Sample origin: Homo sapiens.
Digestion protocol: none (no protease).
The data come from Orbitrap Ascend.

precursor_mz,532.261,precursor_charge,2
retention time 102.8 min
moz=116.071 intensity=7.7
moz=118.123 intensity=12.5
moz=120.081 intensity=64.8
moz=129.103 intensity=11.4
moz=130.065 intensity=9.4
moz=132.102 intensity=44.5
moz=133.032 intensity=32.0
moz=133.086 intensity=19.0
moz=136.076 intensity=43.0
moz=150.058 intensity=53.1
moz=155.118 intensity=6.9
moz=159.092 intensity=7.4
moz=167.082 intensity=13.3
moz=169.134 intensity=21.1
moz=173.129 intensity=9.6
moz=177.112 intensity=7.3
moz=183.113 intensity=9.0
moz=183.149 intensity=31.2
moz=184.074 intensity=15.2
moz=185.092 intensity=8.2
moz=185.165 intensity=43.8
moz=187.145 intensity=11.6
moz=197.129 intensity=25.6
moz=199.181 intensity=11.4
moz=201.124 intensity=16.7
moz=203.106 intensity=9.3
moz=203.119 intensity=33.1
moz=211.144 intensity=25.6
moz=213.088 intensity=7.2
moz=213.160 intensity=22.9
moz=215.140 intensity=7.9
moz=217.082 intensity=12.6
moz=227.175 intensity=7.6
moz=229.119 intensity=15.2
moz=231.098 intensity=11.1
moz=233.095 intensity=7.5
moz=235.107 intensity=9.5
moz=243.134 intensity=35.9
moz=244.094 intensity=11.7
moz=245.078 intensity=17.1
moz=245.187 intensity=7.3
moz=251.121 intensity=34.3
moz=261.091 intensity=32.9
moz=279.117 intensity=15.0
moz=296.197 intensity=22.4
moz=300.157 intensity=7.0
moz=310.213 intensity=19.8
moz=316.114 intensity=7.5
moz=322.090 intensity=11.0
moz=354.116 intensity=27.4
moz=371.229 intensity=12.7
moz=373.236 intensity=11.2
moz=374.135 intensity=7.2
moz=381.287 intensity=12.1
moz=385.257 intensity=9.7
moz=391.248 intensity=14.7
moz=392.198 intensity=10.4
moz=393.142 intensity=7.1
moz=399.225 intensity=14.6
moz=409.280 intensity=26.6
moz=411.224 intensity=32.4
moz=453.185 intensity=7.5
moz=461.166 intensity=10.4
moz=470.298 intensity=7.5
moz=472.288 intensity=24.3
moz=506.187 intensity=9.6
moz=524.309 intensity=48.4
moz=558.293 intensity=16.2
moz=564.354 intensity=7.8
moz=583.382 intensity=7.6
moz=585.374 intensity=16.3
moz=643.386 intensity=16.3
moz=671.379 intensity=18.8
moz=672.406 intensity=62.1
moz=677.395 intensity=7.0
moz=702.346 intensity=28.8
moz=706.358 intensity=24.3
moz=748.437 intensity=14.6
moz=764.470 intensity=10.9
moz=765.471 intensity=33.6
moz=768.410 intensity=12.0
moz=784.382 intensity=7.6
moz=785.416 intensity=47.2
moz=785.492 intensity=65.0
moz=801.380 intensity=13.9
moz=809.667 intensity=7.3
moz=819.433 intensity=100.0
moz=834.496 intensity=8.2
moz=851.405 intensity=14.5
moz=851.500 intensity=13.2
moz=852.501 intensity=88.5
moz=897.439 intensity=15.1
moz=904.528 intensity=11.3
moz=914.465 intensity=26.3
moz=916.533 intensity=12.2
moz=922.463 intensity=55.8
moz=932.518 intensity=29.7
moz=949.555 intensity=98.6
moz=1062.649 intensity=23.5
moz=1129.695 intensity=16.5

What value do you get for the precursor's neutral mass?
(m/z − 1.00728) × 2 = 1062.507 Da.

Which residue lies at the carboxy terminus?
Methionine, symbol M.

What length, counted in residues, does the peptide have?
It has 9 residues.

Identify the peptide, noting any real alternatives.
LPVVDFNEM - almost certain, 99%

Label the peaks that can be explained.
imm. F	120.081
y(1)	150.058
a(2)	183.149
b(2)	211.144
y(2)-18	261.091
b(3)	310.213
a(4)	381.287
y(3)	393.142
b(4)	409.280
b(5)	524.309
a(6)	643.386
b(6)	671.379
b(7)	785.416
b(8)-17	897.439
b(8)	914.465

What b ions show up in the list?
b2, b3, b4, b5, b6, b7 and b8.

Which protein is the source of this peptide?
Nuclear factor erythroid 2-related factor 2 (NFE2L2, Q16236), residues 476 to 484.